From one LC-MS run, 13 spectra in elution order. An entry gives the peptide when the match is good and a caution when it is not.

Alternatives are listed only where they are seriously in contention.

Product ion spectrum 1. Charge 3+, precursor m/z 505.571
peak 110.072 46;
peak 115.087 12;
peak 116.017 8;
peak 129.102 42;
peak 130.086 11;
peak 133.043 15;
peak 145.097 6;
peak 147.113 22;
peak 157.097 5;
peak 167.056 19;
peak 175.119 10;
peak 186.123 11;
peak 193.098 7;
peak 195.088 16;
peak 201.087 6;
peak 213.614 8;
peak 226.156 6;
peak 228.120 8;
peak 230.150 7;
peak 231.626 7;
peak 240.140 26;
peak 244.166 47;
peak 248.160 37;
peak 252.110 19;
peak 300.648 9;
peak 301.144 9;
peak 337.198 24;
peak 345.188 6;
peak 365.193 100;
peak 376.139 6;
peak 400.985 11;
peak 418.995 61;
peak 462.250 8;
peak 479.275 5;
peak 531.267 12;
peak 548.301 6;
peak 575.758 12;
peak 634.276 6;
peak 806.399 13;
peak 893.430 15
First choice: HGGLPC(cam)SGSNK(cam)DTK
Estimated probability: 70%
Measured neutral mass: 1513.691 Da
Ions assigned:
peak 110.072 46 [imm(H)];
peak 115.087 12 [none];
peak 116.017 8 [none];
peak 129.102 42 [y1-H2O];
peak 130.086 11 [y1-NH3];
peak 133.043 15 [imm(C(cam))];
peak 145.097 6 [none];
peak 147.113 22 [y1];
peak 157.097 5 [none];
peak 167.056 19 [none];
peak 175.119 10 [none];
peak 186.123 11 [none];
peak 193.098 7 [none];
peak 195.088 16 [b2];
peak 201.087 6 [none];
peak 213.614 8 [none];
peak 226.156 6 [none];
peak 228.120 8 [none];
peak 230.150 7 [y2-H2O];
peak 231.626 7 [b5²⁺];
peak 240.140 26 [none];
peak 244.166 47 [none];
peak 248.160 37 [y2];
peak 252.110 19 [b3];
peak 300.648 9 [none];
peak 301.144 9 [none];
peak 337.198 24 [a4];
peak 345.188 6 [none];
peak 365.193 100 [b4];
peak 376.139 6 [none];
peak 400.985 11 [none];
peak 418.995 61 [none];
peak 462.250 8 [b5];
peak 479.275 5 [none];
peak 531.267 12 [none];
peak 548.301 6 [y4];
peak 575.758 12 [y10²⁺];
peak 634.276 6 [b12²⁺];
peak 806.399 13 [y7];
peak 893.430 15 [y8]

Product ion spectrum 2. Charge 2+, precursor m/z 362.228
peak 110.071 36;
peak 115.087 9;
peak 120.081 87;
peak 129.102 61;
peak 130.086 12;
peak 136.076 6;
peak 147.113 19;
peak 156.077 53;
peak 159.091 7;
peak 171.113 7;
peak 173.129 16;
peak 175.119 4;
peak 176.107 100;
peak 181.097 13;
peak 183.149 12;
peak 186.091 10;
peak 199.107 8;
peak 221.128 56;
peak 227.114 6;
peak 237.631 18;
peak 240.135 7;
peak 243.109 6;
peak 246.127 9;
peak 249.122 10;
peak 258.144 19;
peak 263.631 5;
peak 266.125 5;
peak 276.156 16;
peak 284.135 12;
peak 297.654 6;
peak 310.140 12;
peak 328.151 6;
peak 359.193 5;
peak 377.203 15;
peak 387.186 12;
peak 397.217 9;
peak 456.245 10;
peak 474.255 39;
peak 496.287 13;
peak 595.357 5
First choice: KVVLGAH
Estimated probability: 99%
Calculated mass: 722.4439 Da | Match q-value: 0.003 | Measured neutral mass: 722.441 Da | Stretches of unproven order: none
Ions assigned:
peak 110.071 36 [imm(H)];
peak 115.087 9 [none];
peak 120.081 87 [none];
peak 129.102 61 [none];
peak 130.086 12 [none];
peak 136.076 6 [none];
peak 147.113 19 [none];
peak 156.077 53 [y1];
peak 159.091 7 [none];
peak 171.113 7 [none];
peak 173.129 16 [none];
peak 175.119 4 [none];
peak 176.107 100 [none];
peak 181.097 13 [none];
peak 183.149 12 [none];
peak 186.091 10 [none];
peak 199.107 8 [none];
peak 221.128 56 [none];
peak 227.114 6 [y2];
peak 237.631 18 [none];
peak 240.135 7 [none];
peak 243.109 6 [none];
peak 246.127 9 [none];
peak 249.122 10 [none];
peak 258.144 19 [none];
peak 263.631 5 [none];
peak 266.125 5 [y3-H2O];
peak 276.156 16 [none];
peak 284.135 12 [y3];
peak 297.654 6 [none];
peak 310.140 12 [none];
peak 328.151 6 [none];
peak 359.193 5 [none];
peak 377.203 15 [none];
peak 387.186 12 [none];
peak 397.217 9 [y4];
peak 456.245 10 [none];
peak 474.255 39 [none];
peak 496.287 13 [y5];
peak 595.357 5 [y6]

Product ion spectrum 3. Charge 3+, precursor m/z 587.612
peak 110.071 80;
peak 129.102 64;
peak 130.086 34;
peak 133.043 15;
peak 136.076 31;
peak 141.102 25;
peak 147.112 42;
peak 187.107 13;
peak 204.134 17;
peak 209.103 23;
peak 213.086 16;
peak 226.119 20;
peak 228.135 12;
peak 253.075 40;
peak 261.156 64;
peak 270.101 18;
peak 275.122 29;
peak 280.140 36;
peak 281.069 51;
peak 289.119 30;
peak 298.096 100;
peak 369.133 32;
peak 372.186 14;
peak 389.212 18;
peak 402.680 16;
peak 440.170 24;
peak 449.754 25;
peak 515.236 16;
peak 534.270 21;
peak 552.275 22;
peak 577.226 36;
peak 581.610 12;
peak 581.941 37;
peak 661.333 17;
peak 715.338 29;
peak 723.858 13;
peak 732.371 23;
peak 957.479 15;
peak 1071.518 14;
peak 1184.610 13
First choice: C(cam)HAAHLNGK(cam)YYQGGK
Estimated probability: 75%
Measured neutral mass: 1759.814 Da
Ions assigned:
peak 110.071 80 [imm(H)];
peak 129.102 64 [y1-H2O];
peak 130.086 34 [y1-NH3];
peak 133.043 15 [a1];
peak 136.076 31 [imm(Y)];
peak 141.102 25 [none];
peak 147.112 42 [y1];
peak 187.107 13 [y2-NH3];
peak 204.134 17 [y2];
peak 209.103 23 [int. HA];
peak 213.086 16 [none];
peak 226.119 20 [none];
peak 228.135 12 [int. LN];
peak 253.075 40 [none];
peak 261.156 64 [y3];
peak 270.101 18 [a2];
peak 275.122 29 [none];
peak 280.140 36 [int. HAA];
peak 281.069 51 [none];
peak 289.119 30 [b5²⁺];
peak 298.096 100 [b2];
peak 369.133 32 [b3];
peak 372.186 14 [y4-NH3];
peak 389.212 18 [y4];
peak 402.680 16 [b7²⁺];
peak 440.170 24 [b4];
peak 449.754 25 [none];
peak 515.236 16 [b9-NH3²⁺];
peak 534.270 21 [y14³⁺];
peak 552.275 22 [y5];
peak 577.226 36 [b5];
peak 581.610 12 [parent-H2O³⁺];
peak 581.941 37 [parent-NH3³⁺];
peak 661.333 17 [y11²⁺];
peak 715.338 29 [y6];
peak 723.858 13 [y13-NH3²⁺];
peak 732.371 23 [y13²⁺];
peak 957.479 15 [y8];
peak 1071.518 14 [y9];
peak 1184.610 13 [y10]

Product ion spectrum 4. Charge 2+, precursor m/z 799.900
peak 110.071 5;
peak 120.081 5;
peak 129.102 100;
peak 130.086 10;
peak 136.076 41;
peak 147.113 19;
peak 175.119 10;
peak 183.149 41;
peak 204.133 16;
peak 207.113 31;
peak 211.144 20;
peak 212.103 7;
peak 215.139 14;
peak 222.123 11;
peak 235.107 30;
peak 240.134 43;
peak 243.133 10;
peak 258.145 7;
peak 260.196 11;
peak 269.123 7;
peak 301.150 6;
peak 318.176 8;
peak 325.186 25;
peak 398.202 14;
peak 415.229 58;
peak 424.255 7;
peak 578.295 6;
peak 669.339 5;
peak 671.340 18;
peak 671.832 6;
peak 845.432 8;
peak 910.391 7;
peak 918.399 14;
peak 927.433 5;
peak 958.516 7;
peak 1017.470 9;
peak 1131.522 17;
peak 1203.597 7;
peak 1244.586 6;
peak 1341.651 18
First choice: EKPLNVN(-nh3)GWYPNGK
Estimated probability: 70%
Measured neutral mass: 1597.785 Da
Ions assigned:
peak 110.071 5 [none];
peak 120.081 5 [none];
peak 129.102 100 [y1-H2O];
peak 130.086 10 [y1-NH3];
peak 136.076 41 [imm(Y)];
peak 147.113 19 [y1];
peak 175.119 10 [none];
peak 183.149 41 [int. PL-CO];
peak 204.133 16 [y2];
peak 207.113 31 [none];
peak 211.144 20 [int. PL];
peak 212.103 7 [int. PN];
peak 215.139 14 [none];
peak 222.123 11 [none];
peak 235.107 30 [none];
peak 240.134 43 [b2-H2O];
peak 243.133 10 [none];
peak 258.145 7 [b2];
peak 260.196 11 [none];
peak 269.123 7 [int. PNG];
peak 301.150 6 [y3-NH3];
peak 318.176 8 [y3];
peak 325.186 25 [int. PLN];
peak 398.202 14 [y4-NH3];
peak 415.229 58 [y4];
peak 424.255 7 [int. PLNV];
peak 578.295 6 [y5];
peak 669.339 5 [none];
peak 671.340 18 [y12²⁺];
peak 671.832 6 [none];
peak 845.432 8 [none];
peak 910.391 7 [none];
peak 918.399 14 [y8];
peak 927.433 5 [none];
peak 958.516 7 [none];
peak 1017.470 9 [y9];
peak 1131.522 17 [y10];
peak 1203.597 7 [none];
peak 1244.586 6 [y11];
peak 1341.651 18 [y12]

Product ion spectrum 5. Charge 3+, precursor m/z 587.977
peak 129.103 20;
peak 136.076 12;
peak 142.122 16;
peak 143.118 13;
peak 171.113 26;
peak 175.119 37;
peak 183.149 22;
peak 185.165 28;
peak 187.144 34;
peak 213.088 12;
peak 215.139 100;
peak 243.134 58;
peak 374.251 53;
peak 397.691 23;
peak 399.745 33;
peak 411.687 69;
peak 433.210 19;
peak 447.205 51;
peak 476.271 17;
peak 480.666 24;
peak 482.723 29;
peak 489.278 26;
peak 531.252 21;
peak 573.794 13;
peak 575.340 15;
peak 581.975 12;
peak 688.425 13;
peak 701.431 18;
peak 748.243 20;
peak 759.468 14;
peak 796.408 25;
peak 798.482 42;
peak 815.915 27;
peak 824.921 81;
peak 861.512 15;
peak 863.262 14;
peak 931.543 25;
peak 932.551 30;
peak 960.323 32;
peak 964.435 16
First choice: IGSGLVQEAAPLVDKAR and a calcium ion in place of two protons (+37.947 Da), position not fixed by the fragments
Estimated probability: 40%
Measured neutral mass: 1760.909 Da
Ions assigned:
peak 129.103 20 [none];
peak 136.076 12 [none];
peak 142.122 16 [none];
peak 143.118 13 [a2];
peak 171.113 26 [b2];
peak 175.119 37 [y1];
peak 183.149 22 [none];
peak 185.165 28 [none];
peak 187.144 34 [none];
peak 213.088 12 [none];
peak 215.139 100 [none];
peak 243.134 58 [none];
peak 374.251 53 [y3];
peak 397.691 23 [none];
peak 399.745 33 [y7²⁺];
peak 411.687 69 [none];
peak 433.210 19 [none];
peak 447.205 51 [none];
peak 476.271 17 [none];
peak 480.666 24 [none];
peak 482.723 29 [none];
peak 489.278 26 [y4];
peak 531.252 21 [none];
peak 573.794 13 [none];
peak 575.340 15 [none];
peak 581.975 12 [parent-H2O³⁺];
peak 688.425 13 [none];
peak 701.431 18 [y6];
peak 748.243 20 [none];
peak 759.468 14 [none];
peak 796.408 25 [y15²⁺];
peak 798.482 42 [y7];
peak 815.915 27 [y16-H2O²⁺];
peak 824.921 81 [y16²⁺];
peak 861.512 15 [none];
peak 863.262 14 [none];
peak 931.543 25 [none];
peak 932.551 30 [none];
peak 960.323 32 [none];
peak 964.435 16 [b10]

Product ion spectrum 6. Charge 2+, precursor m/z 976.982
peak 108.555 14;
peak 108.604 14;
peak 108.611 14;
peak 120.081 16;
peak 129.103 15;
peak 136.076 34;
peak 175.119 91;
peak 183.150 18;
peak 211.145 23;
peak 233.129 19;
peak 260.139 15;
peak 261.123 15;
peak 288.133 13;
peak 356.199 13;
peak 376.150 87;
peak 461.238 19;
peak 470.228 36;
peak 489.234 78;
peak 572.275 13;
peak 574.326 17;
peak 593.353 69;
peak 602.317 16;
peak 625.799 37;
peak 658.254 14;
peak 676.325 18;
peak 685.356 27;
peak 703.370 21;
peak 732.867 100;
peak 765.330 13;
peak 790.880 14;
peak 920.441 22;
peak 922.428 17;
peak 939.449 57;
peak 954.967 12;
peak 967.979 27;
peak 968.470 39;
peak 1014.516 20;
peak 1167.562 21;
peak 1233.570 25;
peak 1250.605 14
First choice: LPYDITPVDC(cam)ADVYRR
Estimated probability: 99%
Calculated mass: 1951.9462 Da | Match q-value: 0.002 | Species: Salmo salar | Measured neutral mass: 1951.949 Da | Stretches of unproven order: Y3-D4, P7-D9, C10-D12, V13-R15
Ions assigned:
peak 108.555 14 [none];
peak 108.604 14 [none];
peak 108.611 14 [none];
peak 120.081 16 [none];
peak 129.103 15 [none];
peak 136.076 34 [imm(Y)];
peak 175.119 91 [y1];
peak 183.150 18 [a2];
peak 211.145 23 [b2];
peak 233.129 19 [int. PY-CO];
peak 260.139 15 [none];
peak 261.123 15 [int. PY];
peak 288.133 13 [none];
peak 356.199 13 [b3-H2O];
peak 376.150 87 [int. PYD];
peak 461.238 19 [a4];
peak 470.228 36 [none];
peak 489.234 78 [b4];
peak 572.275 13 [none];
peak 574.326 17 [a5];
peak 593.353 69 [y4];
peak 602.317 16 [b5];
peak 625.799 37 [y10²⁺];
peak 658.254 14 [int. PVDC(cam)AD];
peak 676.325 18 [y11²⁺];
peak 685.356 27 [b6-H2O];
peak 703.370 21 [b6];
peak 732.867 100 [y12²⁺];
peak 765.330 13 [none];
peak 790.880 14 [none];
peak 920.441 22 [y15²⁺];
peak 922.428 17 [y7-NH3];
peak 939.449 57 [y7];
peak 954.967 12 [none];
peak 967.979 27 [parent-H2O²⁺];
peak 968.470 39 [parent-NH3²⁺];
peak 1014.516 20 [b9];
peak 1167.562 21 [none];
peak 1233.570 25 [y10-NH3];
peak 1250.605 14 [y10]

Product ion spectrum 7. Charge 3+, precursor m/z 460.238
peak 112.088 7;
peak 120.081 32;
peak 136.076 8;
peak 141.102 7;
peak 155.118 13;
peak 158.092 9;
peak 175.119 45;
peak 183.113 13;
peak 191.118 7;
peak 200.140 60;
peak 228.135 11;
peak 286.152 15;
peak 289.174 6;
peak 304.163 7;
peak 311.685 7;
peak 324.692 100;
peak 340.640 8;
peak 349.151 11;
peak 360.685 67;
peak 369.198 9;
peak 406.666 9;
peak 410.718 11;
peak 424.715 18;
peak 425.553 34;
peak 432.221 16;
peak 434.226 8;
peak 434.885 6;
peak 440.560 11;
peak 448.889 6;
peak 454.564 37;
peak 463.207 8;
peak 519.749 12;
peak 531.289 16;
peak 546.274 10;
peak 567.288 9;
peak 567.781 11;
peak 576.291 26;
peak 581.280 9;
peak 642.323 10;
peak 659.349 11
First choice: NILILDQVQER, carrying a calcium ion in place of two protons (+37.947 Da) at an undetermined site
Estimated probability: 90%
Species: Salmo salar | Measured neutral mass: 1377.692 Da
Ions assigned:
peak 112.088 7 [imm(R-NH3)];
peak 120.081 32 [none];
peak 136.076 8 [none];
peak 141.102 7 [none];
peak 155.118 13 [none];
peak 158.092 9 [y1-NH3];
peak 175.119 45 [y1];
peak 183.113 13 [none];
peak 191.118 7 [none];
peak 200.140 60 [a2];
peak 228.135 11 [b2];
peak 286.152 15 [y2-H2O];
peak 289.174 6 [none];
peak 304.163 7 [y2];
peak 311.685 7 [none];
peak 324.692 100 [none];
peak 340.640 8 [none];
peak 349.151 11 [none];
peak 360.685 67 [none];
peak 369.198 9 [none];
peak 406.666 9 [y6²⁺];
peak 410.718 11 [none];
peak 424.715 18 [none];
peak 425.553 34 [none];
peak 432.221 16 [y3];
peak 434.226 8 [none];
peak 434.885 6 [none];
peak 440.560 11 [none];
peak 448.889 6 [none];
peak 454.564 37 [parent-NH3³⁺];
peak 463.207 8 [y7²⁺];
peak 519.749 12 [y8²⁺];
peak 531.289 16 [y4];
peak 546.274 10 [none];
peak 567.288 9 [y9-H2O²⁺];
peak 567.781 11 [y9-NH3²⁺];
peak 576.291 26 [y9²⁺];
peak 581.280 9 [none];
peak 642.323 10 [y5-NH3];
peak 659.349 11 [y5]

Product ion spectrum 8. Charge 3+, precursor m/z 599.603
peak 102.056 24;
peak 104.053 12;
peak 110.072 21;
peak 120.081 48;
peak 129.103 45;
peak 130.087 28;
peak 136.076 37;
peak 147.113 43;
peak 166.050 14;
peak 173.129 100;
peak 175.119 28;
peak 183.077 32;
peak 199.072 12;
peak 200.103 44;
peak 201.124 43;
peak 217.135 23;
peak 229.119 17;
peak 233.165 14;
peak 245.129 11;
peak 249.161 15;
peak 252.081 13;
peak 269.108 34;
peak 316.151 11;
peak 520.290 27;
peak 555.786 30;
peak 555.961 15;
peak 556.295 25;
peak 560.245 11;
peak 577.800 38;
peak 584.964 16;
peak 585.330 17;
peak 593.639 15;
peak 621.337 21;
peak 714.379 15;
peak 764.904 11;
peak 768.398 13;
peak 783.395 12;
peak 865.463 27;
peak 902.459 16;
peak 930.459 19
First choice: AQYISDGTEC(cam)VGAFLK with a calcium ion in place of two protons (+37.947 Da) (unlocalised)
Estimated probability: 40%
Measured neutral mass: 1795.787 Da
Ions assigned:
peak 102.056 24 [none];
peak 104.053 12 [none];
peak 110.072 21 [none];
peak 120.081 48 [imm(F)];
peak 129.103 45 [y1-H2O];
peak 130.087 28 [y1-NH3];
peak 136.076 37 [imm(Y)];
peak 147.113 43 [y1];
peak 166.050 14 [none];
peak 173.129 100 [none];
peak 175.119 28 [none];
peak 183.077 32 [b2-NH3];
peak 199.072 12 [none];
peak 200.103 44 [b2];
peak 201.124 43 [none];
peak 217.135 23 [none];
peak 229.119 17 [none];
peak 233.165 14 [none];
peak 245.129 11 [none];
peak 249.161 15 [none];
peak 252.081 13 [none];
peak 269.108 34 [none];
peak 316.151 11 [int. ISD];
peak 520.290 27 [none];
peak 555.786 30 [none];
peak 555.961 15 [none];
peak 556.295 25 [none];
peak 560.245 11 [y10²⁺];
peak 577.800 38 [none];
peak 584.964 16 [none];
peak 585.330 17 [none];
peak 593.639 15 [none];
peak 621.337 21 [none];
peak 714.379 15 [none];
peak 764.904 11 [none];
peak 768.398 13 [none];
peak 783.395 12 [none];
peak 865.463 27 [none];
peak 902.459 16 [none];
peak 930.459 19 [none]

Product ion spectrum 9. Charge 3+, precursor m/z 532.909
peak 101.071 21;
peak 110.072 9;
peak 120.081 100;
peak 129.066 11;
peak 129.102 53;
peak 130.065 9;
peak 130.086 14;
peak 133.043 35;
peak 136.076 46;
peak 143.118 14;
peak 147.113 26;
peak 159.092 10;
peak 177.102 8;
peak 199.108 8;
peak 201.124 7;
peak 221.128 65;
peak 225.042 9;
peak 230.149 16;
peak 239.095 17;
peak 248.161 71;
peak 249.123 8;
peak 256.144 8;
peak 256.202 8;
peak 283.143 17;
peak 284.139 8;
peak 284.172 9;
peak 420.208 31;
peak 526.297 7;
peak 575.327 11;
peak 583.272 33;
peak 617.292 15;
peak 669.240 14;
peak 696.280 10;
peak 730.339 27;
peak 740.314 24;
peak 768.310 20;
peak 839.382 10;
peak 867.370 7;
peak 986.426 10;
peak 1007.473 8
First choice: TFDPEGVVFYGDTK + a sodium ion in place of a proton (+21.982 Da) (site open)
Estimated probability: 90%
Species: Salmo salar | Measured neutral mass: 1595.705 Da
Ions assigned:
peak 101.071 21 [none];
peak 110.072 9 [none];
peak 120.081 100 [imm(F)];
peak 129.066 11 [none];
peak 129.102 53 [y1-H2O];
peak 130.065 9 [none];
peak 130.086 14 [y1-NH3];
peak 133.043 35 [none];
peak 136.076 46 [imm(Y)];
peak 143.118 14 [none];
peak 147.113 26 [y1];
peak 159.092 10 [none];
peak 177.102 8 [none];
peak 199.108 8 [none];
peak 201.124 7 [none];
peak 221.128 65 [a2];
peak 225.042 9 [none];
peak 230.149 16 [y2-H2O];
peak 239.095 17 [none];
peak 248.161 71 [y2];
peak 249.123 8 [b2];
peak 256.144 8 [none];
peak 256.202 8 [none];
peak 283.143 17 [none];
peak 284.139 8 [none];
peak 284.172 9 [none];
peak 420.208 31 [y4];
peak 526.297 7 [none];
peak 575.327 11 [none];
peak 583.272 33 [y5];
peak 617.292 15 [y11²⁺];
peak 669.240 14 [none];
peak 696.280 10 [none];
peak 730.339 27 [y6];
peak 740.314 24 [none];
peak 768.310 20 [b7];
peak 839.382 10 [none];
peak 867.370 7 [none];
peak 986.426 10 [none];
peak 1007.473 8 [none]

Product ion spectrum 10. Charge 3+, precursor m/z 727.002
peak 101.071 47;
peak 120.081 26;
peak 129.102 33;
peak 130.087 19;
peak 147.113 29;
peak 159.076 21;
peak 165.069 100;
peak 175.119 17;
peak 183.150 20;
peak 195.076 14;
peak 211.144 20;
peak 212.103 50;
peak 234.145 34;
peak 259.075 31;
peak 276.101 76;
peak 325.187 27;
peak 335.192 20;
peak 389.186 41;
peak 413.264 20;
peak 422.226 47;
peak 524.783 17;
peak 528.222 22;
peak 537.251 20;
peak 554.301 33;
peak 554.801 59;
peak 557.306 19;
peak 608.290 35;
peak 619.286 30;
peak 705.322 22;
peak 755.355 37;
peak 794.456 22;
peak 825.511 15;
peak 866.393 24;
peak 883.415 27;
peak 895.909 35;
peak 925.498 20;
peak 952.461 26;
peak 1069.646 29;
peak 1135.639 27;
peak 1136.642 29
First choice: M(ox)QLSQSLDNLQQFADSTSK and a sodium ion in place of a proton (+21.982 Da), position not fixed by the fragments
Estimated probability: 90%
Measured neutral mass: 2177.984 Da
Ions assigned:
peak 101.071 47 [imm(Q)];
peak 120.081 26 [imm(F)];
peak 129.102 33 [y1-H2O];
peak 130.087 19 [y1-NH3];
peak 147.113 29 [y1];
peak 159.076 21 [none];
peak 165.069 100 [none];
peak 175.119 17 [none];
peak 183.150 20 [none];
peak 195.076 14 [none];
peak 211.144 20 [none];
peak 212.103 50 [b2-CH4SO];
peak 234.145 34 [y2];
peak 259.075 31 [b2-NH3];
peak 276.101 76 [b2];
peak 325.187 27 [b3-CH4SO];
peak 335.192 20 [y3];
peak 389.186 41 [b3];
peak 413.264 20 [none];
peak 422.226 47 [y4];
peak 524.783 17 [none];
peak 528.222 22 [none];
peak 537.251 20 [y5];
peak 554.301 33 [none];
peak 554.801 59 [none];
peak 557.306 19 [none];
peak 608.290 35 [y6];
peak 619.286 30 [none];
peak 705.322 22 [none];
peak 755.355 37 [y7];
peak 794.456 22 [none];
peak 825.511 15 [none];
peak 866.393 24 [y8-NH3];
peak 883.415 27 [y8];
peak 895.909 35 [y16²⁺];
peak 925.498 20 [none];
peak 952.461 26 [y17²⁺];
peak 1069.646 29 [none];
peak 1135.639 27 [none];
peak 1136.642 29 [none]

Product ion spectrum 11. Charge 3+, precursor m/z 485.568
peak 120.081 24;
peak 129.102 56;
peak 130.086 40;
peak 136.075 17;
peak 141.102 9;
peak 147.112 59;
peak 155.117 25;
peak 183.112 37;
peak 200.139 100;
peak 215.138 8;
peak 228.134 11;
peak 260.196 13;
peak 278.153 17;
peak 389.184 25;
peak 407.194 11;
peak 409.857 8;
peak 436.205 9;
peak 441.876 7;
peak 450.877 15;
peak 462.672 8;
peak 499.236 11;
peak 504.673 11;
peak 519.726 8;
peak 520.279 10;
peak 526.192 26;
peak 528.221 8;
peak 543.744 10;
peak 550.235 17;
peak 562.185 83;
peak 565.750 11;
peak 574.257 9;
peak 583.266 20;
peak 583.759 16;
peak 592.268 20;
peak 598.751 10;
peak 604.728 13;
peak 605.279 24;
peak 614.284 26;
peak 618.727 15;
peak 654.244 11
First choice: NLPDSLTTWEIK with a potassium ion in place of a proton (+37.956 Da); the site is not settled
Estimated probability: 40%
Measured neutral mass: 1453.682 Da
Ions assigned:
peak 120.081 24 [none];
peak 129.102 56 [y1-H2O];
peak 130.086 40 [y1-NH3];
peak 136.075 17 [none];
peak 141.102 9 [none];
peak 147.112 59 [y1];
peak 155.117 25 [none];
peak 183.112 37 [none];
peak 200.139 100 [a2];
peak 215.138 8 [none];
peak 228.134 11 [b2];
peak 260.196 13 [y2];
peak 278.153 17 [none];
peak 389.184 25 [int. TTW];
peak 407.194 11 [none];
peak 409.857 8 [y10³⁺];
peak 436.205 9 [none];
peak 441.876 7 [none];
peak 450.877 15 [none];
peak 462.672 8 [none];
peak 499.236 11 [y8-H2O²⁺];
peak 504.673 11 [none];
peak 519.726 8 [none];
peak 520.279 10 [none];
peak 526.192 26 [none];
peak 528.221 8 [none];
peak 543.744 10 [none];
peak 550.235 17 [none];
peak 562.185 83 [none];
peak 565.750 11 [none];
peak 574.257 9 [none];
peak 583.266 20 [none];
peak 583.759 16 [none];
peak 592.268 20 [none];
peak 598.751 10 [none];
peak 604.728 13 [none];
peak 605.279 24 [y10-H2O²⁺];
peak 614.284 26 [y10²⁺];
peak 618.727 15 [none];
peak 654.244 11 [none]

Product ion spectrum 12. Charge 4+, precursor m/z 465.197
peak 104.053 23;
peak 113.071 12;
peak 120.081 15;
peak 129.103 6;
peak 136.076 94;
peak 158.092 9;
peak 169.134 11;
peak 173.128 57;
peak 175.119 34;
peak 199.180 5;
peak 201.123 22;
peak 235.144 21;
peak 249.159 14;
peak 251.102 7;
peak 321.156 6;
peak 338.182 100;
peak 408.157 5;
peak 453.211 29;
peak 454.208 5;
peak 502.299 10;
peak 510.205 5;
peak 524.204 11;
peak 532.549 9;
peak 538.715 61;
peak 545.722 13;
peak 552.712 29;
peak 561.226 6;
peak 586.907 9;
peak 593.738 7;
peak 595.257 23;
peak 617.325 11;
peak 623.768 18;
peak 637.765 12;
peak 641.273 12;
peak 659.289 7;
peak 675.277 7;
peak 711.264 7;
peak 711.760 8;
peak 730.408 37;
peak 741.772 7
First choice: VYLMEC(cam)VNGIGMDYR + a calcium ion in place of two protons (+37.947 Da) (site open)
Estimated probability: 40%
Measured neutral mass: 1856.759 Da
Ions assigned:
peak 104.053 23 [imm(M)];
peak 113.071 12 [none];
peak 120.081 15 [none];
peak 129.103 6 [none];
peak 136.076 94 [imm(Y)];
peak 158.092 9 [y1-NH3];
peak 169.134 11 [none];
peak 173.128 57 [none];
peak 175.119 34 [y1];
peak 199.180 5 [none];
peak 201.123 22 [none];
peak 235.144 21 [a2];
peak 249.159 14 [none];
peak 251.102 7 [none];
peak 321.156 6 [y2-NH3];
peak 338.182 100 [y2];
peak 408.157 5 [none];
peak 453.211 29 [y3];
peak 454.208 5 [y8-H2O²⁺];
peak 502.299 10 [none];
peak 510.205 5 [none];
peak 524.204 11 [none];
peak 532.549 9 [none];
peak 538.715 61 [none];
peak 545.722 13 [none];
peak 552.712 29 [none];
peak 561.226 6 [none];
peak 586.907 9 [none];
peak 593.738 7 [none];
peak 595.257 23 [none];
peak 617.325 11 [none];
peak 623.768 18 [none];
peak 637.765 12 [none];
peak 641.273 12 [y5];
peak 659.289 7 [none];
peak 675.277 7 [none];
peak 711.264 7 [none];
peak 711.760 8 [none];
peak 730.408 37 [none];
peak 741.772 7 [y12²⁺]

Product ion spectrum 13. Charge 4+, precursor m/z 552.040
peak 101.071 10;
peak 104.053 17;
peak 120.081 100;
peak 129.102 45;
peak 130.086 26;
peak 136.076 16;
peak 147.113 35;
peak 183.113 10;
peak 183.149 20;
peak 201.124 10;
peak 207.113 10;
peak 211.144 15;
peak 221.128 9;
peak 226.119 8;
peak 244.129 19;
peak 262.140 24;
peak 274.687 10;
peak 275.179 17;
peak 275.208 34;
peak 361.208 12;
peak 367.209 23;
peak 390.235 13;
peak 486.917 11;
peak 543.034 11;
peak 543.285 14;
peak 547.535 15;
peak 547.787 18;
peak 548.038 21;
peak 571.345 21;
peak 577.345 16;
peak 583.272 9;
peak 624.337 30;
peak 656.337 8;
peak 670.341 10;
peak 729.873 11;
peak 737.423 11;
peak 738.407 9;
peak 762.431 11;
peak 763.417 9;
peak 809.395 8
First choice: QVRPIADNLQAQFMPLVDK with a sodium ion in place of a proton (+21.982 Da) (unlocalised)
Estimated probability: 40%
Measured neutral mass: 2204.131 Da
Ions assigned:
peak 101.071 10 [a1];
peak 104.053 17 [imm(M)];
peak 120.081 100 [imm(F)];
peak 129.102 45 [y1-H2O];
peak 130.086 26 [y1-NH3];
peak 136.076 16 [none];
peak 147.113 35 [y1];
peak 183.113 10 [none];
peak 183.149 20 [int. PI-CO];
peak 201.124 10 [none];
peak 207.113 10 [none];
peak 211.144 15 [int. PI];
peak 221.128 9 [none];
peak 226.119 8 [none];
peak 244.129 19 [y2-H2O];
peak 262.140 24 [y2];
peak 274.687 10 [none];
peak 275.179 17 [none];
peak 275.208 34 [none];
peak 361.208 12 [y3];
peak 367.209 23 [b3-NH3];
peak 390.235 13 [none];
peak 486.917 11 [none];
peak 543.034 11 [none];
peak 543.285 14 [none];
peak 547.535 15 [parent-H2O⁴⁺];
peak 547.787 18 [parent-NH3⁴⁺];
peak 548.038 21 [parent-NH3⁴⁺+i];
peak 571.345 21 [y5];
peak 577.345 16 [b5-NH3];
peak 583.272 9 [none];
peak 624.337 30 [none];
peak 656.337 8 [none];
peak 670.341 10 [b12-NH3²⁺];
peak 729.873 11 [none];
peak 737.423 11 [none];
peak 738.407 9 [none];
peak 762.431 11 [none];
peak 763.417 9 [none];
peak 809.395 8 [b14-NH3²⁺]

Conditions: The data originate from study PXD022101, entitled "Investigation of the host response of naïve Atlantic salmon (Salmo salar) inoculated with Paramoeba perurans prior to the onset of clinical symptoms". In terms of species, the sample is from Salmo salar. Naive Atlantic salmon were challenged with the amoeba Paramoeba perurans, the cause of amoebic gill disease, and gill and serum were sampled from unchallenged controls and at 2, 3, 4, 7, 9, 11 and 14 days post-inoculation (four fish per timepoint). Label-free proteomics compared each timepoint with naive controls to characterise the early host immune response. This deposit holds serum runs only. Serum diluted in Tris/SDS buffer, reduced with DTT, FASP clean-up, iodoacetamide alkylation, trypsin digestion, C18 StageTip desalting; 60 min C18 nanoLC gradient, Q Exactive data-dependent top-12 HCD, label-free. The enzyme used for digestion was trypsin. Data were collected with HCD fragmentation on Q Exactive.